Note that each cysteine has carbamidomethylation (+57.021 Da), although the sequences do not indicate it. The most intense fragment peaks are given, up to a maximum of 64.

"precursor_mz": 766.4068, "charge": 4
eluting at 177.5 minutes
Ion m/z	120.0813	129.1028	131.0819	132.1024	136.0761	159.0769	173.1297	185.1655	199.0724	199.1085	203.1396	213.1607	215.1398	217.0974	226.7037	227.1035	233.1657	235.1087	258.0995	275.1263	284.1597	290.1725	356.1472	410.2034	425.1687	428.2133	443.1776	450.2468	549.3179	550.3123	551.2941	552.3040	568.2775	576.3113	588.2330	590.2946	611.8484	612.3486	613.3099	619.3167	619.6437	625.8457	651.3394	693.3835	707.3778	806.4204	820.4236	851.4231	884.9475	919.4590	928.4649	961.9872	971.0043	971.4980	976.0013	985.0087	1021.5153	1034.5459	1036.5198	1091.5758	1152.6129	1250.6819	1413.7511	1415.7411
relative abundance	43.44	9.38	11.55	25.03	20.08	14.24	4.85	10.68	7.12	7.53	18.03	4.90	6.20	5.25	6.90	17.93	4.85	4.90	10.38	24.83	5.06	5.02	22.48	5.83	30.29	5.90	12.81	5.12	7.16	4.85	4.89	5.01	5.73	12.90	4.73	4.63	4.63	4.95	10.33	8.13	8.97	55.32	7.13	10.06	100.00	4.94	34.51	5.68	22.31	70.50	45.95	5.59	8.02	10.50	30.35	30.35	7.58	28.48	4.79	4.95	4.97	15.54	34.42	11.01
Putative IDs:
1. HHYLRPSLFVYPEESLVIGSSTLFSAL - confident
Mods: none | Calculated mass: 3061.5913 Da | Share of listed intensity explained: 76% | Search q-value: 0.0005 | Source protein: X-ray repair cross-complementing protein 6 (XRCC6, P12956) | Organism: Homo sapiens | Termini: one end was not made by the enzyme | Stretches of unproven order: Y3-R5, P6-F9, P12-E13, I18-F24
Annotated peaks: 120.0813 (immonium F); 131.0819 (int SA-28); 132.1024 (y1); 136.0761 (immonium Y); 159.0769 (int SA); 185.1655 (int LV-28); 199.1085 (int PE-28); 203.1396 (y2); 213.1607 (int LV); 215.1398 (int TL); 217.0974 (int FS-18); 227.1035 (int PE); 235.1087 (int FS); 275.1263 (b2); 290.1725 (y3); 356.1472 (int PEE); 443.1776 (int PEES); 576.3113 (b9^2); 590.2946 (b14^3); 619.3167 (b15^3); 625.8457 (b10^2); 707.3778 (b5); 820.4236 (b13^2); 884.9475 (b14^2); 919.4590 (b15-18^2); 928.4649 (b15^2); 976.0013 (b16-18^2); 985.0087 (b16^2); 1034.5459 (b17^2); 1250.6819 (b10); 1413.7511 (b11)

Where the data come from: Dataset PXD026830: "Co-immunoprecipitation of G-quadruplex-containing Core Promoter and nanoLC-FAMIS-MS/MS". The sample originates from Homo sapiens. The study asks how G-quadruplex structures in core promoter DNA influence transcription by identifying nuclear proteins that bind a biotin-labeled G4-forming core promoter DNA. Pull-downs with HEK293T nuclear extract were done with or without the G4-stabilizing ligand TMPyP4 (20 µM). Proteolysis: trypsin. Fragmentation by HCD; spectra measured on Orbitrap Exploris 480.